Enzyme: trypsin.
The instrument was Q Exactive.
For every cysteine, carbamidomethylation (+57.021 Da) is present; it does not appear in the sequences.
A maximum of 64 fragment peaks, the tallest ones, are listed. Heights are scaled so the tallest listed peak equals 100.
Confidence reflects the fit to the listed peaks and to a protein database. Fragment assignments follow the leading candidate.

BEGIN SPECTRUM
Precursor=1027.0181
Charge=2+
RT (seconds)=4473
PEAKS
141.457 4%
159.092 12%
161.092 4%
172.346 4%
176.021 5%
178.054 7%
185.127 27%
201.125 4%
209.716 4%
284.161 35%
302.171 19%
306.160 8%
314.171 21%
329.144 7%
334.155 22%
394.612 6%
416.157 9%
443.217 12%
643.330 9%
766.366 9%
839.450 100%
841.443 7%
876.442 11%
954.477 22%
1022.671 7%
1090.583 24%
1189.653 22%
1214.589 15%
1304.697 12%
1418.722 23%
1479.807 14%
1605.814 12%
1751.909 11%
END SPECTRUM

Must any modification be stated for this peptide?
Yes (a heavy SILAC label on K9 and a heavy SILAC label on R17).

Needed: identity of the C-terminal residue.
Arginine, written R.

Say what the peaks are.
159.092: immonium W | 161.092: a2 | 185.127: y1 | 201.125: internal SI | 284.161: b3-H2O | 302.171: b3 | 306.160: internal FW-CO | 314.171: y2 | 329.144: internal NDV | 334.155: internal FW | 416.157: internal WND | 443.217: y3 | 643.330: y5 | 839.450: y7 | 876.442: y14++ | 954.477: y8 | 1090.583: y9 | 1189.653: y10 | 1214.589: b10 | 1304.697: y11 | 1418.722: y12

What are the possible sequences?
TSIFWNDVK(+8)DPVSIEER(+10)
Confidence: very high, 99%
Other contenders: nothing close

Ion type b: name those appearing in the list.
b3 and b10.

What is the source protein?
Eukaryotic translation initiation factor 3 subunit B (EIF3B, P55884), residues 316 to 332.

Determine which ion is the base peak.
At m/z 839.450 the ion is y7, which denotes the last 7 residues (PVSIEER), charge 1+.